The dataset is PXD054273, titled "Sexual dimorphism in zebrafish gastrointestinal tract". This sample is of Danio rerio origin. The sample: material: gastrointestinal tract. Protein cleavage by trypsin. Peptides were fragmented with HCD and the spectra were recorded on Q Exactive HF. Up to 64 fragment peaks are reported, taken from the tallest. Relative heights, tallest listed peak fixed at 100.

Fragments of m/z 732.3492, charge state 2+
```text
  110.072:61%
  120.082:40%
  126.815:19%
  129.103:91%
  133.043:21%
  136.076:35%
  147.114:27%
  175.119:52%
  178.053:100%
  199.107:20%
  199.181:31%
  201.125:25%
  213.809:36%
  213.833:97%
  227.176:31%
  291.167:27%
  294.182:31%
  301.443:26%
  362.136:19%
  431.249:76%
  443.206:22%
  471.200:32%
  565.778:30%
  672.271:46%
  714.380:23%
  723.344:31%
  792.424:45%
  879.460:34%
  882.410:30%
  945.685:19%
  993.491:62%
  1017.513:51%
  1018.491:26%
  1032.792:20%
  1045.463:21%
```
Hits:
- (+27.99)-FTGHNSPLYQGSK (prob. 75%)
- FT(+27.99)GHNSPLYQGSK (prob. 10%)
- other (prob. 15%)
Precursor neutral mass: 1462.684 Da
Marked peaks (best match): y(1)-H2O at 129.103, y(9) at 993.491, Imm-H at 110.072, b(6) at 672.271, y(7) at 792.424, Imm-F at 120.082, Imm-Y at 136.076, y(8) at 879.460, b(4) at 471.200, precursor-H2O^2 at 723.344, b(8) at 882.410, y(10)^2 at 565.778, y(1) at 147.114, y(3) at 291.167, a(4) at 443.206, b(9) at 1045.463